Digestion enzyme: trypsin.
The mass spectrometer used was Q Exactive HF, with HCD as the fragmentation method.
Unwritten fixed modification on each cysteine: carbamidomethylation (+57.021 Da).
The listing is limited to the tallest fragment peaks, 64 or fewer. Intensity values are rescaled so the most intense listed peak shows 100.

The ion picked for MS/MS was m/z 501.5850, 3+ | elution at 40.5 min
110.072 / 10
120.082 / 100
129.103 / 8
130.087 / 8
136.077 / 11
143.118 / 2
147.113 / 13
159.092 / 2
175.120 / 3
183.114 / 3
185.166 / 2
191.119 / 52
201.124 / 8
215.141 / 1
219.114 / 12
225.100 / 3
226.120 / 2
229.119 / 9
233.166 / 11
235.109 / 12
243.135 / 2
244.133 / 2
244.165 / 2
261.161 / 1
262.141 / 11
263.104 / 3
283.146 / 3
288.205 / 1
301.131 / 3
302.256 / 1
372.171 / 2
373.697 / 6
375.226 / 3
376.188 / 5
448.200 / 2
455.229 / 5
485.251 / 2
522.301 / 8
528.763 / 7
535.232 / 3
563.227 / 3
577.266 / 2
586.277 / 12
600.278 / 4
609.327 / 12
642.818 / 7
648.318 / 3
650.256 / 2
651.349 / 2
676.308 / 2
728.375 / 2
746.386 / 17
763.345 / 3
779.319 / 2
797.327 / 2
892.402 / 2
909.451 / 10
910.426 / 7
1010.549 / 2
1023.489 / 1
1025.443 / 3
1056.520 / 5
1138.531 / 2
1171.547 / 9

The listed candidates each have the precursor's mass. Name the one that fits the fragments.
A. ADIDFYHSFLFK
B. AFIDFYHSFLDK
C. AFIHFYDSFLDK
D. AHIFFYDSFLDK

B, that is, AFIDFYHSFLDK.

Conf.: 0.99
Interpreted peaks: Imm-F (120.08); a2+ (191.12); y6+ (746.39); y1+ (147.11); b2+ (219.11); y9++ (586.28); y5+ (609.33); int. SF (235.11); y2+ (262.14); int. FI-CO (233.17); Imm-Y (136.08); y7+ (909.45); Imm-H (110.07); int. ID (229.12); y9+ (1171.55); y1-H2O+ (129.10); y1-NH3+ (130.09); int. ID-CO (201.12); y8++ (528.76); y10++ (642.82); y6++ (373.70); int. FID (376.19); y7++ (455.23); y8+ (1056.52); int. DF (263.10); int. DFYH (563.23); y3+ (375.23); int. HS (225.10); int. FYHS (535.23); int. YH (301.13); y6-H2O+ (728.38); int. HSF (372.17); int. HSFL (485.25); y2-H2O+ (244.13); y9-H2O++ (577.27); int. FYH (448.20); int. FI (261.16)